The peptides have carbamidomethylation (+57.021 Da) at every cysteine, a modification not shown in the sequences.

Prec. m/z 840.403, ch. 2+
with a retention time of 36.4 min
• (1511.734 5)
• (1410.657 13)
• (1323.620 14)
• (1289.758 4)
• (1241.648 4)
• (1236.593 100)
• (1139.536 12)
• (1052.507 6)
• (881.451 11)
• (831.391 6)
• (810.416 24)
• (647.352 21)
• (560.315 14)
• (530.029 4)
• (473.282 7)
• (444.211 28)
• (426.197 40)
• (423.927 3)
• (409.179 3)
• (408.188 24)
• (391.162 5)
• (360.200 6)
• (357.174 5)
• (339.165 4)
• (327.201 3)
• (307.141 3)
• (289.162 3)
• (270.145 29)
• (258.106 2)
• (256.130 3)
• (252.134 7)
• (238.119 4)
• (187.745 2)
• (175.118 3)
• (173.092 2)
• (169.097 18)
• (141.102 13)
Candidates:
- PATSSPSGNAYSSLANR, probability 0.99
Modified residues: none; Molecular formula: C69H110N22O27; Monoisotopic mass: 1678.7911 Da; Share of listed intensity explained: 86%; From protein: Aryl hydrocarbon receptor nuclear translocator 2 (ARNT2, Q9HBZ2); Location: 619-635; Taxon: Homo sapiens; Measured neutral mass: 1678.791 Da
Marked peaks:
- y1, 175.118
- y2, 289.162
- y3, 360.200
- y4, 473.282
- y5, 560.315
- y6, 647.352
- y7, 810.416
- y8, 881.451
- y10, 1052.507
- y11, 1139.536
- y12, 1236.593
- y13, 1323.620
- y14, 1410.657
- y15, 1511.734
- b2, 169.097
- b3, 270.145
- b4, 357.174
- b5, 444.211
- b3-H2O, 252.134
- b4-H2O, 339.165
- b5-H2O, 426.197
- a2, 141.102
- prec-H2O 2+, 831.391
- internal AT, 173.092

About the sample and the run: Sample organism: Homo sapiens. The spectra were recorded with HCD fragmentation.